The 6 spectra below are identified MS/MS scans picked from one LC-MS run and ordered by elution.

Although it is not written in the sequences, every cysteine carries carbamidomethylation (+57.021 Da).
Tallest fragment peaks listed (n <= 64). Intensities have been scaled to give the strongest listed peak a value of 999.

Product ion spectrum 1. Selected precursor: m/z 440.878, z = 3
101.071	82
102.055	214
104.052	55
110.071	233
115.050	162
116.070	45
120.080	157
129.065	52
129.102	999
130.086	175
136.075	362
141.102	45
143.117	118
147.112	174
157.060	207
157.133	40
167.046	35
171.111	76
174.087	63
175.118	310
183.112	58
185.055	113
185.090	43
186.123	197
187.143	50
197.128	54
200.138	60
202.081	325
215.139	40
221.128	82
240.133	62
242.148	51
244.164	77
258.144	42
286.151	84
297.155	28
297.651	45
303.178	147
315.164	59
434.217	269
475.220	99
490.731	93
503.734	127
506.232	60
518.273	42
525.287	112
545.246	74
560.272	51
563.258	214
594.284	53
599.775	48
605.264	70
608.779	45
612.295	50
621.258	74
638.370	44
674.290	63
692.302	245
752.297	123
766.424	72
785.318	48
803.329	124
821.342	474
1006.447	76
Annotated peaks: 101.071: immonium Q; 102.055: immonium E; 104.052: immonium M; 174.087: a2; 175.118: y1; 185.055: b2-NH3; 202.081: b2; 286.151: y2-NH3; 297.155: b3-H2O; 303.178: y2; 315.164: b3; 434.217: y3; 475.220: y7++; 503.734: y8++; 545.246: y4-H2O; 560.272: y9++; 563.258: y4; 608.779: y10-NH3++; 612.295: b6-NH3; 674.290: y5-H2O; 692.302: y5; 803.329: y6-H2O; 821.342: y6; 1006.447: y8
Peptide: SNLGKEEEMQR
P(correct): 0.99
Not ruled out: none in contention
From protein: SLK (MEDL_49682, A0A8S3U181)

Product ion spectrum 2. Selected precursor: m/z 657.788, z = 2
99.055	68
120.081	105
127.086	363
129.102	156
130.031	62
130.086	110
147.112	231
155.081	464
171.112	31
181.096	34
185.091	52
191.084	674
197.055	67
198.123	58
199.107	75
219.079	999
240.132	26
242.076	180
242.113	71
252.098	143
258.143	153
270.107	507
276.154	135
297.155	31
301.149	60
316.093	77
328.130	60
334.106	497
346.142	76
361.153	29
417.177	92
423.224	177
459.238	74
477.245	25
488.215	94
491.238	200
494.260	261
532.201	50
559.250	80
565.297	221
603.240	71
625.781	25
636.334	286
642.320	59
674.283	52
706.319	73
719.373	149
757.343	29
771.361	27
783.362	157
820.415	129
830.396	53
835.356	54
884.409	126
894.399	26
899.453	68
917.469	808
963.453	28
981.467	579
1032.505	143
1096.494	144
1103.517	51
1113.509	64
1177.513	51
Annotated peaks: 120.081: immonium F; 129.102: y1-H2O; 130.086: y1-NH3; 147.112: y1; 155.081: b2-CH4SO; 171.112: int(PT-CO); 181.096: int(PT-H2O); 191.084: a2; 199.107: int(PT); 219.079: b2; 258.143: y2-H2O; 270.107: b3-CH4SO; 276.154: y2; 316.093: b3-H2O; 328.130: int(PTM(ox)-H2O); 334.106: b3; 346.142: int(PTM(ox)); 361.153: int(M(ox)AAA); 417.177: int(PTM(ox)A); 423.224: y3; 459.238: y9-CH4SO++; 488.215: int(PTM(ox)AA); 491.238: y9++; 494.260: y4; 532.201: b5; 559.250: int(PTM(ox)AAA); 565.297: y5; 636.334: y6; 719.373: y7-CH4SO; 783.362: y7; 820.415: y8-CH4SO; 884.409: y8; 917.469: y9-CH4SO; 963.453: y9-H2O; 981.467: y9; 1096.494: y10
Peptide: M(ox)ADPTM(ox)AAAFEK
P(correct): 0.99
Not ruled out: none in contention
From protein: ATPeF0D (MEDL_6716, A0A8S3Q7P2)

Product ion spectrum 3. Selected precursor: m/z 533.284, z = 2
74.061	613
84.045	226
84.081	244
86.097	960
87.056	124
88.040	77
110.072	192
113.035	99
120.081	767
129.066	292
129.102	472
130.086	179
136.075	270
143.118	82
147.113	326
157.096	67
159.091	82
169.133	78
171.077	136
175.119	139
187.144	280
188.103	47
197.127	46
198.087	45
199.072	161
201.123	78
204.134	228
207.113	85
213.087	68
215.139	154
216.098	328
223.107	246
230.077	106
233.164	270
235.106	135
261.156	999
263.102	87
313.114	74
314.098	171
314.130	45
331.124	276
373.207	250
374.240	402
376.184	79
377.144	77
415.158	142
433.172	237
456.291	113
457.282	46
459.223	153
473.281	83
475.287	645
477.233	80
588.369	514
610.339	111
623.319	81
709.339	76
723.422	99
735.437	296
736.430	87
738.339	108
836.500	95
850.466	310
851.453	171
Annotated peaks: 74.061: a1; 84.081: immonium K-NH3; 86.097: immonium L/I; 87.056: immonium N; 88.040: immonium D; 120.081: immonium F; 129.102: y1-H2O; 130.086: y1-NH3; 147.113: y1; 187.144: int(LT-CO); 188.103: a2; 197.127: int(LT-H2O); 198.087: b2-H2O; 199.072: b2-NH3; 204.134: y2; 215.139: int(LT); 216.098: b2; 230.077: int(ND); 235.106: int(DF-CO); 261.156: y3; 263.102: int(DF); 313.114: b3-H2O; 314.098: b3-NH3; 331.124: b3; 374.240: y4; 376.184: int(DFL); 377.144: int(NDF); 475.287: y5; 477.233: int(DFLT); 588.369: y6; 735.437: y7; 850.466: y8
Peptide: TNDFLTIGGK
P(correct): 0.99
Not ruled out: none in contention
From protein: PLXNA (MEDL_1020, A0A8S3PQ76)

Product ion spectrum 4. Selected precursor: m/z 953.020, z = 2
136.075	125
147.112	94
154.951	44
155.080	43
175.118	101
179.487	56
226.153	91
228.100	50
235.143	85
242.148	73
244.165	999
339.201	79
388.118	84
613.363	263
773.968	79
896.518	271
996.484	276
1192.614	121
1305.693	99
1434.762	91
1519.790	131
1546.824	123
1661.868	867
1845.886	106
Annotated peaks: 136.075: immonium Y; 147.112: y1; 155.080: int(GP); 226.153: y2-H2O; 242.148: int(IAG); 244.165: y2; 996.484: b8; 1192.614: b10; 1305.693: b11; 1546.824: b14; 1661.868: b15
Peptide: RFGPYFVEPVIAGLDPK
P(correct): 0.90
Not ruled out: none in contention
From protein: Proteasome subunit beta (MEDL_2024, A0A8S3PRZ5)

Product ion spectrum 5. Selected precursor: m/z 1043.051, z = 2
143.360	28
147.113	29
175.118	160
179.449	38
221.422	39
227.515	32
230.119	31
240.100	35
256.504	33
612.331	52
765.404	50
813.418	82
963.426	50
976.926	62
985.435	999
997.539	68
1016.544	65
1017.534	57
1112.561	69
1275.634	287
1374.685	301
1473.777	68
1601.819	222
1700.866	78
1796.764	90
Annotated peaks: 612.331: b7; 813.418: y8; 997.539: y10; 1112.561: y11; 1275.634: y12; 1374.685: y13; 1473.777: y14; 1601.819: y16; 1700.866: b18
Peptide: LAAEVGAVVYDLAGGQGERPL
P(correct): 0.90
Not ruled out: none in contention
From protein: Phosphoacetylglucosamine mutase (MEDL_64208, A0A8S3VCR9)

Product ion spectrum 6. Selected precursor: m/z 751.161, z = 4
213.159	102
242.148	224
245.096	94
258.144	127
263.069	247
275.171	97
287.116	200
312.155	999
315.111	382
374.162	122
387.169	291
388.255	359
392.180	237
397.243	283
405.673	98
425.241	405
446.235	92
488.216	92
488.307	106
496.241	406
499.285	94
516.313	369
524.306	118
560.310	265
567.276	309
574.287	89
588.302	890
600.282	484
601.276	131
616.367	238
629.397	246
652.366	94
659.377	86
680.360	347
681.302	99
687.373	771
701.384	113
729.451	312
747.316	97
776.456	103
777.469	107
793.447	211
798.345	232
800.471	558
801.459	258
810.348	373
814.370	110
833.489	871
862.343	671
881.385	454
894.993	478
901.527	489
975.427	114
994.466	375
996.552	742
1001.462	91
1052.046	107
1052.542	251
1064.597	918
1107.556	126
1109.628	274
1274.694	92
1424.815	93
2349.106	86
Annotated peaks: 213.159: b2; 258.144: y2-NH3; 275.171: y2; 312.155: int(PVD); 315.111: int(PGC); 388.255: y3; 392.180: int(DIY); 425.241: int(PVDI); 496.241: int(PPTAE); 499.285: y4-NH3; 516.313: y4; 524.306: b5; 567.276: int(PPTAEA); 588.302: int(PVDIY); 629.397: y5; 687.373: int(PVDIYV); 776.456: y6; 833.489: y7; 894.993: y16++; 996.552: y8; 1052.046: y19++; 1052.542: y19++ isotope; 1109.628: y9
Peptide: IVPVDIYVPGCPPTAEALLYGFLQLQK
P(correct): 0.98
Not ruled out: none in contention
From protein: NDUFS7 (MEDL_3861, A0A8S3PWV8)

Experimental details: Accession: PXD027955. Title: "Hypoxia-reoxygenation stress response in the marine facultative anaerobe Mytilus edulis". Source organism: Mytilus edulis. The study tests how isolated mitochondria of the blue mussel respond to acute hypoxia-reoxygenation stress (10 min anoxia then 15 min reoxygenation) compared with normoxic controls. Enriched mitochondrial phosphoproteins were analysed by label-free LC-MS/MS in five biological replicates per condition. Sample conditions: material: digestive gland mitochondria; extract: phosphoprotein enrichment; treatment: normoxic control. Protease used: trypsin. The instrument used was Q Exactive.